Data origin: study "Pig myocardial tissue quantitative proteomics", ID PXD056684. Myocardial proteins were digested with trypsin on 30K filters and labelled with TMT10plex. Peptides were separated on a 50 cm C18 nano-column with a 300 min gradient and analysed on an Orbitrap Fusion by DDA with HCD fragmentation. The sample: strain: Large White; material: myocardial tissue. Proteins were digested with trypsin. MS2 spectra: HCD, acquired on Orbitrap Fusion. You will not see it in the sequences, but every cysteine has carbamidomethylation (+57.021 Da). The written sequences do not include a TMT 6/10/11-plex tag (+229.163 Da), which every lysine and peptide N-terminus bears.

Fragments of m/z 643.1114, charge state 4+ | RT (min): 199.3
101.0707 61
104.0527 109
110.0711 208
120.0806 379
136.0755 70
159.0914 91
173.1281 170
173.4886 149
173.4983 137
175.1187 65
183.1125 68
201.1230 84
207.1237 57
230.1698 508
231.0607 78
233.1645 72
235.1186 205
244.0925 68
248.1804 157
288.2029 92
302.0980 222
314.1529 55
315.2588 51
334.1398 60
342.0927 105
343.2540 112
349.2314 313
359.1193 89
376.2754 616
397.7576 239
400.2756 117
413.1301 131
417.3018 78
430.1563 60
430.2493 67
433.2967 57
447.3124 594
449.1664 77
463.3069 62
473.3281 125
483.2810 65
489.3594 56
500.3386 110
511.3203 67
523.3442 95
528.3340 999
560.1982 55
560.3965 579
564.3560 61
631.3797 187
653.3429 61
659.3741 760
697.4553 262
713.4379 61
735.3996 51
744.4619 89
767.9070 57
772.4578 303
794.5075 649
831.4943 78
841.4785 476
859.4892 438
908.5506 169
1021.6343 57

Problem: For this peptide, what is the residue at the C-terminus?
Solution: Lysine, i.e. K.

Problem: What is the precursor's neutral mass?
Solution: 2568.416 Da. Working: subtract the proton mass 1.00728 from the m/z, then multiply by 4.

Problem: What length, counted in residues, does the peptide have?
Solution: Residues: 19.

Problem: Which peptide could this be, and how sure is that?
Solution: LGQMLSIQDDAFINPHLAK (confidence 99%)

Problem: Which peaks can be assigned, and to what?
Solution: y1 +K = 376.2754, y2 +A = 447.3124, y3 +L = 560.3965, y4 +H = 697.4553, y4++ = 349.2314, y5 +P = 794.5075, y5++ = 397.7576, y6 +N = 908.5506, y7 +I = 1021.6343, y7++ = 511.3203, y11++ = 735.3996, b1 +L = 343.2540, b2 +G = 400.2756, b3 +Q = 528.3340, b4 +M = 659.3741, b5 +L = 772.4578, b6 +S = 859.4892, b6-H2O = 841.4785, a1 = 315.2588, a3 = 500.3386, a4 = 631.3797, a5 = 744.4619, a6 = 831.4943, int(LS-CO) = 173.1281, int(LS-H2O) = 183.1125, int(LS) = 201.1230, int(PH-CO) = 207.1237, int(DD) = 231.0607, int(PH) = 235.1186, int(QD) = 244.0925, int(DDA) = 302.0980, int(DAF) = 334.1398, int(QDD) = 359.1193, int(QDDA) = 430.1563, int(DDAF) = 449.1664, imm(Q) = 101.0707, imm(M) = 104.0527, imm(H) = 110.0711, imm(F) = 120.0806, tag ion = 230.1698

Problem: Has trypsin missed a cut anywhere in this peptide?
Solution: No missed cleavages.

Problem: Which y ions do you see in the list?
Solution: y1, y2, y3, y4, y5, y6, y7 and y11.

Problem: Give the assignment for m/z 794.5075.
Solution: For m/z 794.5075, the assignment is y5: the last 5 residues (PHLAK), charge 1+.